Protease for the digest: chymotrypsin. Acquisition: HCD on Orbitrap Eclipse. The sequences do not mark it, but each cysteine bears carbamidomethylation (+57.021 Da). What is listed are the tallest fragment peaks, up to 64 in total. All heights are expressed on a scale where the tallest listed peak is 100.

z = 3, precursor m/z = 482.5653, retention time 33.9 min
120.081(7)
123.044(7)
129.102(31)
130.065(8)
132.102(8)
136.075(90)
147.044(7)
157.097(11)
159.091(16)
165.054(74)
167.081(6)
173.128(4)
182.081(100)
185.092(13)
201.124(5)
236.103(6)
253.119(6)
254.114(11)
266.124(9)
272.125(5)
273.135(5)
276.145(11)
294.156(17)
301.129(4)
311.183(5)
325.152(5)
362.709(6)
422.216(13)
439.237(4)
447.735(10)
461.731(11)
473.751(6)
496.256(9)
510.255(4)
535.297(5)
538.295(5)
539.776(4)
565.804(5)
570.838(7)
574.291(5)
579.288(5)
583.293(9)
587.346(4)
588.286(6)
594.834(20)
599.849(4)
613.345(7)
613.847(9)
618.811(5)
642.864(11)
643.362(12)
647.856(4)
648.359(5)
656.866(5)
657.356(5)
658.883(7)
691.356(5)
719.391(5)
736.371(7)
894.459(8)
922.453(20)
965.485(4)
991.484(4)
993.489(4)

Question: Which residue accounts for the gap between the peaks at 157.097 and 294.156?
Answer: The residue mass of histidine (H) is 137.059, which matches the gap of 137.059.

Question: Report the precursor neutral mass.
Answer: That works out to 1444.674 Da: (m/z − 1.00728) × 3.

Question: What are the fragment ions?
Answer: y1 +Y (182.08) | y2 +A (253.12) | b2 +GV (157.10) | b3 +H (294.16) | b4 +Q (422.22) | b7 +KEG (736.37) | b8 +W (922.45) | b8²⁺ (461.73) | b9²⁺ +P (510.26) | b3-H2O (276.15) | b11-H2O²⁺ (588.29) | a2 (129.10) | a8 (894.46) | int(PS-H2O) (167.08) | int(PS) (185.09) | int(PSS-H2O) (254.11) | int(HQ) (266.12) | int(PSS) (272.13) | immonium Y (136.08) | immonium W (159.09)

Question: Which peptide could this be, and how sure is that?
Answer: GVHQKEGWPSSAY
Confidence in the match: confident, 99%

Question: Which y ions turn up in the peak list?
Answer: y1 and y2.

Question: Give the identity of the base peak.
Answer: m/z 182.081 is labelled y1, which refers to the last residue (Y), charge 1+.